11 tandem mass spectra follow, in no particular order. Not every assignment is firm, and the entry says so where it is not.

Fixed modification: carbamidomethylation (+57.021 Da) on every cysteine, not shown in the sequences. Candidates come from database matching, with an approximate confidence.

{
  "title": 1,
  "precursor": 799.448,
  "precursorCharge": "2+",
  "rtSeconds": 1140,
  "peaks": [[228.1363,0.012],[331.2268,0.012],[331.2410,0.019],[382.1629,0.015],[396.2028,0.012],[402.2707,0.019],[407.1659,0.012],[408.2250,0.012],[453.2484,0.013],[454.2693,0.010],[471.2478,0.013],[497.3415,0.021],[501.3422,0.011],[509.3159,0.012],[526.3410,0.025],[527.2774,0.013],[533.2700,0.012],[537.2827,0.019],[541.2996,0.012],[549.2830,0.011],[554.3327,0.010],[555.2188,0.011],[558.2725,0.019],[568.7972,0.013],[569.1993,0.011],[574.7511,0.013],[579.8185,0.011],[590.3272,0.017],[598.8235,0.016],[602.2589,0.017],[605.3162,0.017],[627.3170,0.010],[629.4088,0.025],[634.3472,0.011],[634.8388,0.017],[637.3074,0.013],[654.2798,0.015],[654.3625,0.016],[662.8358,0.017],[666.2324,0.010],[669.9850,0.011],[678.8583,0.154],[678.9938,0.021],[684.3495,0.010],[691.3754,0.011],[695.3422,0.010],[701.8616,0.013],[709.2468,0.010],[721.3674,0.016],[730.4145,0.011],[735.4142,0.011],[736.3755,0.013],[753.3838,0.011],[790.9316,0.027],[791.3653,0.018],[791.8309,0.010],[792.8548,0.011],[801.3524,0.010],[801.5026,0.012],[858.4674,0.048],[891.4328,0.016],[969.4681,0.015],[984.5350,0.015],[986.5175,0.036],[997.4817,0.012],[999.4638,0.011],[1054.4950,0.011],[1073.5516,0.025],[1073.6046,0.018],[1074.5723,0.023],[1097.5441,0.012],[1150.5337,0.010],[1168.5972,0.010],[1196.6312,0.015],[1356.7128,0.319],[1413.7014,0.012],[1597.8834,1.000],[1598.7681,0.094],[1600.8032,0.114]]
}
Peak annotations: 402.2707 -> y4; 501.3422 -> y5; 537.2827 -> y11^2+; 549.2830 -> b11^2+; 598.8235 -> b12^2+; 634.3472 -> b13^2+; 678.8583 -> y14^2+; 730.4145 -> y7; 735.4142 -> y15^2+; 790.9316 -> precursor-NH3^2+; 858.4674 -> y9; 986.5175 -> y10; 1073.5516 -> y11; 1097.5441 -> b11; 1196.6312 -> b12; 1356.7128 -> y14; 1597.8834 -> precursor
Suggested sequence: KLPSVSQGANDVALAK, very high, 99%
Matched intensity: 63%; Bonds covered: 9 of 15; Protein match: Cytospin-A (Specc1l, Q2KN98)

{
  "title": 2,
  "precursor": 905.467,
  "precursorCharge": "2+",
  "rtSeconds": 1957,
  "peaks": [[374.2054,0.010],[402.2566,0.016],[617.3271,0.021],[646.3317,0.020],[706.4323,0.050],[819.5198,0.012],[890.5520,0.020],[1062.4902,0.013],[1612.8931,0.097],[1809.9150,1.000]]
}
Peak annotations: 402.2566 -> y3; 617.3271 -> b6; 646.3317 -> y5; 1062.4902 -> y9-H2O; 1809.9150 -> precursor
Suggested sequence: VGEAFIIFATDEDARR, low, 60%

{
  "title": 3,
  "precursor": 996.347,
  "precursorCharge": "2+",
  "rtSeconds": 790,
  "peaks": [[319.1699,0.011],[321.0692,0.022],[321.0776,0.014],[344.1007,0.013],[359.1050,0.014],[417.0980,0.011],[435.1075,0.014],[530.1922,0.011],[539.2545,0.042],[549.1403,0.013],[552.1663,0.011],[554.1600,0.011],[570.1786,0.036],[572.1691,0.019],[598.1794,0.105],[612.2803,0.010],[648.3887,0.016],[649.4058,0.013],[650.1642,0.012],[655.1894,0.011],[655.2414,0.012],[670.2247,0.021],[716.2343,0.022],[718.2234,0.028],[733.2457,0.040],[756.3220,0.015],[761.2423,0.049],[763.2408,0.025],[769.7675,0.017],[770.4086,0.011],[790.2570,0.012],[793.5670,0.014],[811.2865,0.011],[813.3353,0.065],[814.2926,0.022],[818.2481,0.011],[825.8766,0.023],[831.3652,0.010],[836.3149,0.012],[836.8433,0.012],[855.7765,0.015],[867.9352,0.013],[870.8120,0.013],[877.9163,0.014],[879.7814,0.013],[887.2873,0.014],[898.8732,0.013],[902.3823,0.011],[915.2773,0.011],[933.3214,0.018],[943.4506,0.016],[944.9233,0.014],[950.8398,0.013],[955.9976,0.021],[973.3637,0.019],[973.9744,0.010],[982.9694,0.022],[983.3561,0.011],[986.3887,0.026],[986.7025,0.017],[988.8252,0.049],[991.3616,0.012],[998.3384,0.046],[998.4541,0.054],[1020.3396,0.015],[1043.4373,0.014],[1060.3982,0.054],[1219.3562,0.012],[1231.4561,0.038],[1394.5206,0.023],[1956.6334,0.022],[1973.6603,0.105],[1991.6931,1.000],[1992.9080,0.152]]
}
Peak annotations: 319.1699 -> y3; 321.0692 -> b2; 417.0980 -> b3-H2O; 435.1075 -> b3; 539.2545 -> y5; 570.1786 -> a4; 598.1794 -> b4; 733.2457 -> a5; 756.3220 -> y7; 761.2423 -> b5; 813.3353 -> y8; 818.2481 -> b6; 836.3149 -> y15^2+; 915.2773 -> b7-NH3; 973.3637 -> y9; 1060.3982 -> y10; 1219.3562 -> b10-NH3; 1231.4561 -> y12; 1394.5206 -> y13; 1991.6931 -> precursor
Suggested sequence: CCNYYGNSCGGCGYGSR, very high, 99%
Matched intensity: 58%; Bonds covered: 11 of 16; Protein match: Keratin-associated protein 21-1 (Krtap21-1, Q925H4)

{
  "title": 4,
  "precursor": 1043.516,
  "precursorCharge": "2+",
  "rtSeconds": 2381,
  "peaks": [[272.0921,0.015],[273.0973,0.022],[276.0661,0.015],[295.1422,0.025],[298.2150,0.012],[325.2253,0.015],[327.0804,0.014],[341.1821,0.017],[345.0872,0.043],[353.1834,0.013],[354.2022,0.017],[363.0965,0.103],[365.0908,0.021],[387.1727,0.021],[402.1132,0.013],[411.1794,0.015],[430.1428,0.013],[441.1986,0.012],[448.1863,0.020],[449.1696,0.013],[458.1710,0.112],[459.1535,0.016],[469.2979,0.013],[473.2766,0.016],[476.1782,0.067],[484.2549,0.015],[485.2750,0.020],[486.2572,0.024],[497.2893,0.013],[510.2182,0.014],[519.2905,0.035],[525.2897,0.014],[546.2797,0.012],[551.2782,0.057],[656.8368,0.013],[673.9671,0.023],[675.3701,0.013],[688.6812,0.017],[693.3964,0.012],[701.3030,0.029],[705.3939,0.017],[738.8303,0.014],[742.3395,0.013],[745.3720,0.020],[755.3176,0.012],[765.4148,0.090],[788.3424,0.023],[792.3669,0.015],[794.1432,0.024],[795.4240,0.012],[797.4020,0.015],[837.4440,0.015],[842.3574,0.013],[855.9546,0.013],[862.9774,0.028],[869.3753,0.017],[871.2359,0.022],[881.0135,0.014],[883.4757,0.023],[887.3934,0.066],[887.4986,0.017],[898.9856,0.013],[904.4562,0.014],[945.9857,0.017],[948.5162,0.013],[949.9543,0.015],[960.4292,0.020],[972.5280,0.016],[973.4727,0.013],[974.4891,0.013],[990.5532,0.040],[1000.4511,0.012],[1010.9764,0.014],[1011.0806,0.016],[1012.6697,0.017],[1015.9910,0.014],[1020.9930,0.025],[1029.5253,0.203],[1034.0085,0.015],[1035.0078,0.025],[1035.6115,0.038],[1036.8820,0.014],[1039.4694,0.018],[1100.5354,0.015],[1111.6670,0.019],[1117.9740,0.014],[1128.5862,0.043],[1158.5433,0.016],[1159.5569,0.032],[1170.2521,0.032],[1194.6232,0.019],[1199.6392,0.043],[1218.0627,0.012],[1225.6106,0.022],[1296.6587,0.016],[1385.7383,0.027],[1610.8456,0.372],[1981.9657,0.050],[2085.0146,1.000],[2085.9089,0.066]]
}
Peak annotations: 276.0661 -> b2; 345.0872 -> b3-H2O; 363.0965 -> b3; 448.1863 -> a4; 458.1710 -> b4-H2O; 476.1782 -> b4; 551.2782 -> y4; 701.3030 -> b6; 765.4148 -> y6; 797.4020 -> y14-NH3^2+; 869.3753 -> b8-H2O; 887.3934 -> b8; 1029.5253 -> y8; 1035.0078 -> precursor-NH3^2+; 1039.4694 -> b10-H2O; 1128.5862 -> y9; 1158.5433 -> b11; 1199.6392 -> y10; 1385.7383 -> y12; 1610.8456 -> y14
Suggested sequence: DCSLPQSVAVTYTLFQEK, very high, 99%
Matched intensity: 36%; Bonds covered: 10 of 17; Protein match: Bifunctional 3'-5' exonuclease/ATP-dependent helicase WRN (Wrn, O09053)

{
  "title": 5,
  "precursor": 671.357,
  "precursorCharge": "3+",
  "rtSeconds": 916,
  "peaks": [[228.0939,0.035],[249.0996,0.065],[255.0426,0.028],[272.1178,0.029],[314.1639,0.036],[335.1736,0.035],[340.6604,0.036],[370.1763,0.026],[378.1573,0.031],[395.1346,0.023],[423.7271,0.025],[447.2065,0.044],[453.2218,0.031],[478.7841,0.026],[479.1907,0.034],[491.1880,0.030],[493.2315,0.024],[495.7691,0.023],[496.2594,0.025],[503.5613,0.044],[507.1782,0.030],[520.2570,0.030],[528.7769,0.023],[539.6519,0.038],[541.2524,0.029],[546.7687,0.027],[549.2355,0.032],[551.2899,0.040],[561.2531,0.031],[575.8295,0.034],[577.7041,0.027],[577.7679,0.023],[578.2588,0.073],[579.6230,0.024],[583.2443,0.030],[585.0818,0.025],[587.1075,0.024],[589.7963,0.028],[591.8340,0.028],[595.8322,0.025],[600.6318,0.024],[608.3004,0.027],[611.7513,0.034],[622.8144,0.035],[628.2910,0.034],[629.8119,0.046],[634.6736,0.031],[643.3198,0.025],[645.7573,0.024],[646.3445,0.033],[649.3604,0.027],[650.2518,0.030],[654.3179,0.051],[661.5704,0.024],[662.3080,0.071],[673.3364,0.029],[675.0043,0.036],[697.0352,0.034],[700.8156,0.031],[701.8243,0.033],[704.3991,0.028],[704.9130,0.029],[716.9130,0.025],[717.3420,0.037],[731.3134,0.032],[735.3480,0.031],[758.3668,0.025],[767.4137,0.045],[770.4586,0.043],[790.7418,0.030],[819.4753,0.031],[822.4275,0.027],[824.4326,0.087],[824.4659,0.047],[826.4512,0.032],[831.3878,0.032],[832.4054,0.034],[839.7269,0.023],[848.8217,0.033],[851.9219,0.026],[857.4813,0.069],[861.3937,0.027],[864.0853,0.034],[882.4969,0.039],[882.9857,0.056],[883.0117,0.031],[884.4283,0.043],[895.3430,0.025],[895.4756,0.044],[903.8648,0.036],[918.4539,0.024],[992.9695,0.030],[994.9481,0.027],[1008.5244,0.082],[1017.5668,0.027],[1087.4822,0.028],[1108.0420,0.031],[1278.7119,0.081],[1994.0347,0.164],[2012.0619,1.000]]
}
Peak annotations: 249.0996 -> b2; 478.7841 -> y8^2+; 479.1907 -> a4; 507.1782 -> b4; 770.4586 -> y6; 831.3878 -> b7; 857.4813 -> y7; 882.4969 -> y15^2+; 1278.7119 -> y11; 2012.0619 -> precursor
Suggested sequence: [Gln->pyro-Glu]-QHEEVKPPQVSQERPLK, high, 90%
Matched intensity: 31%; Bonds covered: 7 of 16; Protein match: Protein-associating with the carboxyl-terminal domain of ezrin (Scyl3, Q9DBQ7)

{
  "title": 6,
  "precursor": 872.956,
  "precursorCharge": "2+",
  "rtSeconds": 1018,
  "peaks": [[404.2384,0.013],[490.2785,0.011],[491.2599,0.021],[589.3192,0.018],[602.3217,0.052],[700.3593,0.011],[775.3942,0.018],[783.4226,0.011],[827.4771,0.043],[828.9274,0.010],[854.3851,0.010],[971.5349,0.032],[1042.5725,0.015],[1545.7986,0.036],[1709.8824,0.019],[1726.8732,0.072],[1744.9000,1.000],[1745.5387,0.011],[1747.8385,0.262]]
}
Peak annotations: 602.3217 -> y6; 827.4771 -> y8; 828.9274 -> y16-NH3^2+; 971.5349 -> y10; 1042.5725 -> y11; 1545.7986 -> y15; 1744.9000 -> precursor
Suggested sequence: AQLFENAGSPKPVSSGR, high, 90%
Matched intensity: 71%; Bonds covered: 5 of 16; Protein match: Rho GTPase-activating protein 42 (Arhgap42, B2RQE8)

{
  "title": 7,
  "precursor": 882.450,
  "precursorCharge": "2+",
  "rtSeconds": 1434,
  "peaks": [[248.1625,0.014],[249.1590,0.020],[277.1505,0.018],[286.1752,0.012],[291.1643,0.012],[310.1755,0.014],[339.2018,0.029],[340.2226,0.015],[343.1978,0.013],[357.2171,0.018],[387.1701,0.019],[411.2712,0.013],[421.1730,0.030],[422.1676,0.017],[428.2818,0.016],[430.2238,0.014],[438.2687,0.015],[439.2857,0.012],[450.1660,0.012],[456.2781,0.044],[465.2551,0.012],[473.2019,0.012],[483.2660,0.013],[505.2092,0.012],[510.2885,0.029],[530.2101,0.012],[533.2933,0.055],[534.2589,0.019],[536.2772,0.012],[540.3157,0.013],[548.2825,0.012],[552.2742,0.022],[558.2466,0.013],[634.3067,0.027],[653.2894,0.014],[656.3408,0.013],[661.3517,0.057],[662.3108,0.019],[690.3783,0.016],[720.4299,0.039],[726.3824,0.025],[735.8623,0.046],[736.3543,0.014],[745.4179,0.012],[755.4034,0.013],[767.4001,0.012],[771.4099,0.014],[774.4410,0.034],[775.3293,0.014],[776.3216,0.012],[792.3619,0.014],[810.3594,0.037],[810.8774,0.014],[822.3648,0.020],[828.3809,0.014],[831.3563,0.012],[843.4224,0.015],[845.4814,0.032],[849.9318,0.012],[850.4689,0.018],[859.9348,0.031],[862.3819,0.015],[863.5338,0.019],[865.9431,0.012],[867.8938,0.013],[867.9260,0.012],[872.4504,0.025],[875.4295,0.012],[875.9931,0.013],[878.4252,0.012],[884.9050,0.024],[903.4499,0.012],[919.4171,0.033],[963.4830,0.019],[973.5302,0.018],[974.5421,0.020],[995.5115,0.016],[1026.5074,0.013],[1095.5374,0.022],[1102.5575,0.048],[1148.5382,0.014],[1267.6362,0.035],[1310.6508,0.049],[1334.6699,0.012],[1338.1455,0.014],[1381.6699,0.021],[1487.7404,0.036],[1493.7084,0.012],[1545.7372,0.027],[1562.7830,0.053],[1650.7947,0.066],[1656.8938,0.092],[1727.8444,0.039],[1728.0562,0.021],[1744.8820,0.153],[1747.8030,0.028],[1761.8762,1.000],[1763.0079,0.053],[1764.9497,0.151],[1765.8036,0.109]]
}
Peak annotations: 249.1590 -> a2; 277.1505 -> b2; 291.1643 -> y3; 533.2933 -> y5; 534.2589 -> b4; 661.3517 -> y6; 662.3108 -> b5; 735.8623 -> y13-NH3^2+; 774.4410 -> y7; 845.4814 -> y8; 919.4171 -> b7; 973.5302 -> y9; 974.5421 -> y9 iso1; 1102.5575 -> y10; 1487.7404 -> y13; 1650.7947 -> y14
Suggested sequence: IYQEQEQALQELGSK, high, 90%
Matched intensity: 15%; Bonds covered: 10 of 14; Protein match: RUN and FYVE domain-containing protein 2 (Rufy2, Q8R4C2)

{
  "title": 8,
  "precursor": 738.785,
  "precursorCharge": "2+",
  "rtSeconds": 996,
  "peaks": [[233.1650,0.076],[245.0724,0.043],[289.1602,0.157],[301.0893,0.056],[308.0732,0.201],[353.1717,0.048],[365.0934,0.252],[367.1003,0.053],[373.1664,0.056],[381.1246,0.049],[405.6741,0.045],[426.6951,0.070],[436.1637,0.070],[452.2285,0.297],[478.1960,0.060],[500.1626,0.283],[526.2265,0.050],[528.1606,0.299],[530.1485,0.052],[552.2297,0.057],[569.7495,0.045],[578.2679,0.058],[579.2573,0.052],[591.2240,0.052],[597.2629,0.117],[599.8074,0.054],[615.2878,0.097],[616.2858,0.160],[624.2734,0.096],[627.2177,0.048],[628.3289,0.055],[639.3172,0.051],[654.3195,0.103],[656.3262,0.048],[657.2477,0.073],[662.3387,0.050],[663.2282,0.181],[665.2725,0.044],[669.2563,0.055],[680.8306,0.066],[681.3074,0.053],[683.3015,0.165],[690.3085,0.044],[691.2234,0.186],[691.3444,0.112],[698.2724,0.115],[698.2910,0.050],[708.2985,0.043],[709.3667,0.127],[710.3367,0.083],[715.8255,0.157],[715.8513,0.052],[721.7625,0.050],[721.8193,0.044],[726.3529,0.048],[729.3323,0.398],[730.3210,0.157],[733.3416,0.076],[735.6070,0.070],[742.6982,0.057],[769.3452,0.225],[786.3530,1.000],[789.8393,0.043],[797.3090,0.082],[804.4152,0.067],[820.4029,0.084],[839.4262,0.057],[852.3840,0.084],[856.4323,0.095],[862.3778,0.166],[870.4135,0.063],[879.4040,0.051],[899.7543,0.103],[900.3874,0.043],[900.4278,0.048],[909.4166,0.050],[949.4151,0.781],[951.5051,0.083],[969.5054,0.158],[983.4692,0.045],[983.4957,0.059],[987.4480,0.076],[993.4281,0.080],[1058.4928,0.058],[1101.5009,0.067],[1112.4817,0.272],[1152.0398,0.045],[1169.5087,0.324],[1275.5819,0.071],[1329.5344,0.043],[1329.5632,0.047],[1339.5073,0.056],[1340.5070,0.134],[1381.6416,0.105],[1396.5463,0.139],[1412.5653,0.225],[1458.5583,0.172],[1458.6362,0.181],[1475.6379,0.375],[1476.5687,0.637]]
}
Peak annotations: 289.1602 -> y3; 308.0732 -> b2; 365.0934 -> b3; 381.1246 -> int CGY; 452.2285 -> y4; 500.1626 -> a4; 528.1606 -> b4; 615.2878 -> y5; 663.2282 -> a5; 665.2725 -> y11^2+; 691.2234 -> b5; 729.3323 -> y6; 786.3530 -> y7; 949.4151 -> y8; 1112.4817 -> y9; 1169.5087 -> y10; 1329.5344 -> y11; 1476.5687 -> precursor
Suggested sequence: M[Oxidation]CGYYGNYYGGR, very high, 99%
Matched intensity: 45%; Bonds covered: 9 of 11

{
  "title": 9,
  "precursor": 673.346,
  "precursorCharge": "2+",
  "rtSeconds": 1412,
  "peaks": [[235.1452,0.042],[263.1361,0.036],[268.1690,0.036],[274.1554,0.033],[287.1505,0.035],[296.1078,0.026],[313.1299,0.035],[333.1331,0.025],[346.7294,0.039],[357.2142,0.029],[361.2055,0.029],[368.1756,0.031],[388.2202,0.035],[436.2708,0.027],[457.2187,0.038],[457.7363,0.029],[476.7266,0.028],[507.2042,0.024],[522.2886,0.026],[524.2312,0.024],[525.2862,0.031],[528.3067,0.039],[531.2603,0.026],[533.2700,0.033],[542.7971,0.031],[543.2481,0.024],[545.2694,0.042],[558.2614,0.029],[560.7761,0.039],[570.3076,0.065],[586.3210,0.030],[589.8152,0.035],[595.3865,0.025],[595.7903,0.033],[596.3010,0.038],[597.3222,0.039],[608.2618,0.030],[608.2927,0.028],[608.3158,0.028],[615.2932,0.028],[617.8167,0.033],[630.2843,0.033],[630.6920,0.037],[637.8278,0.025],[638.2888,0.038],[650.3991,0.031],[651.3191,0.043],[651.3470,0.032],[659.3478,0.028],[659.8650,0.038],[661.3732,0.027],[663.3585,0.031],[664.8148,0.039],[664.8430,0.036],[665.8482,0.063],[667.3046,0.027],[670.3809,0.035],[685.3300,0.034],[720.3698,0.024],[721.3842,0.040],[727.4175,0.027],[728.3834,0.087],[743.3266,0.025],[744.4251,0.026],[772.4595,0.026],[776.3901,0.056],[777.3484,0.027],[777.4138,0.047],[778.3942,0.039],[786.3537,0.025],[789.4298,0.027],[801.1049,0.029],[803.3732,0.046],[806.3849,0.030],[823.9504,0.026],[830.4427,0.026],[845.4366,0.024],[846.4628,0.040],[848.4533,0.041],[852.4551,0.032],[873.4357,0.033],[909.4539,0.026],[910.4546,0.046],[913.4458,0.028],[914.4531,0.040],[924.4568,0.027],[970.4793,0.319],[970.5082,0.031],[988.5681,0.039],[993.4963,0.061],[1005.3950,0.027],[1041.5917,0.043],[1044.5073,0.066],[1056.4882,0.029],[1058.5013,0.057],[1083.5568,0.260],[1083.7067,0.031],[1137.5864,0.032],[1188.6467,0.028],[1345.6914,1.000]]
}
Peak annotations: 235.1452 -> a2; 263.1361 -> b2; 476.7266 -> y9-H2O^2+; 533.2700 -> y10-H2O^2+; 570.3076 -> b5; 661.3732 -> y6; 664.8430 -> precursor-NH3^2+; 685.3300 -> b6; 776.3901 -> y7; 913.4458 -> y8; 970.4793 -> y9; 1083.5568 -> y10; 1345.6914 -> precursor
Suggested sequence: YVIGHDAGSWLK, high, 90%
Matched intensity: 40%; Bonds covered: 5 of 11; Protein match: Desmoglein-4 (Dsg4, Q7TMD7)

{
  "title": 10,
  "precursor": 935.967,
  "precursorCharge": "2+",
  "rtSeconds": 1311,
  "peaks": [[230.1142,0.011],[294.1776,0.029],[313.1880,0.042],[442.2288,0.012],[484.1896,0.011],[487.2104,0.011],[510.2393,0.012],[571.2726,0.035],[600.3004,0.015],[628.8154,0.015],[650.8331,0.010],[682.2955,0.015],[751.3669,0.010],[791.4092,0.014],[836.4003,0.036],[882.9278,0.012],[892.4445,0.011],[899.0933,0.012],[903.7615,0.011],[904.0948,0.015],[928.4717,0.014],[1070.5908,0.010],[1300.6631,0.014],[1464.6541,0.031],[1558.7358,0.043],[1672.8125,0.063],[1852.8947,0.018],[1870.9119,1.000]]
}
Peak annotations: 294.1776 -> y2; 313.1880 -> b3; 442.2288 -> b4; 571.2726 -> b5; 650.8331 -> y10^2+; 682.2955 -> b6-H2O; 836.4003 -> y13^2+; 1300.6631 -> y10; 1464.6541 -> b12; 1558.7358 -> y12; 1870.9119 -> precursor
Suggested sequence: AQLEEETNEKYEIFK, high, 90%
Matched intensity: 83%; Bonds covered: 6 of 14; Protein match: Cystatin-A (Csta, P56567)

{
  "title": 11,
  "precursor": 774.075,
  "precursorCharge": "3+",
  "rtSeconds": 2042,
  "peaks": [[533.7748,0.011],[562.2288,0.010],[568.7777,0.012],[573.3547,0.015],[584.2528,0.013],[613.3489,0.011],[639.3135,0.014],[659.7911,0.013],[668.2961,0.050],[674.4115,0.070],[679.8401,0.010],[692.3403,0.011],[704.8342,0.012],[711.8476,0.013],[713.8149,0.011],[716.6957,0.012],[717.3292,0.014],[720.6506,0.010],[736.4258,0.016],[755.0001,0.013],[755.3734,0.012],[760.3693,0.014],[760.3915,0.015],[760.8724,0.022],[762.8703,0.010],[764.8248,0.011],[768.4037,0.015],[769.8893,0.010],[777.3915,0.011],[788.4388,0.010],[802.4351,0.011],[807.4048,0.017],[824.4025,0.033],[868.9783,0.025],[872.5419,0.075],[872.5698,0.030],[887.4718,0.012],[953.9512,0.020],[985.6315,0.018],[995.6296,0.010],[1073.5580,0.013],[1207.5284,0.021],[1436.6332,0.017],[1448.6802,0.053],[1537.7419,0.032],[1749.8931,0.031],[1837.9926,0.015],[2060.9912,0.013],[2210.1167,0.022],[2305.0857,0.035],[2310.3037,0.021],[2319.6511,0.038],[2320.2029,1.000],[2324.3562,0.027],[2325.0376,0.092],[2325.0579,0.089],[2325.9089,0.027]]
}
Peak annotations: 573.3547 -> y5; 584.2528 -> b5; 659.7911 -> b11-NH3^2+; 668.2961 -> b11^2+; 674.4115 -> y6; 736.4258 -> y13^2+; 768.4037 -> precursor-NH3^3+; 868.9783 -> y15^2+; 872.5419 -> y8; 985.6315 -> y9; 1207.5284 -> b10; 1448.6802 -> b12; 1837.9926 -> y16; 2060.9912 -> b18; 2320.2029 -> precursor
Suggested sequence: [Gln->pyro-Glu]-QLEETQHDKDQLVVTIEALK, high, 90%
Matched intensity: 62%; Bonds covered: 9 of 19; Protein match: Liprin-alpha 1 (Ppfia1, B8QI33)

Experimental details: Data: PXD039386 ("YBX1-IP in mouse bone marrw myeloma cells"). Material from Mus musculus was analysed. The sample: material: bone marrow myeloma cells; treatment: immunoprecipitation with anti-YBX1 antibody; extract: YBX1 immunoprecipitate, in-gel trypsin digest. Protease: trypsin. Which instrument and fragmentation? Q Exactive HF and CID.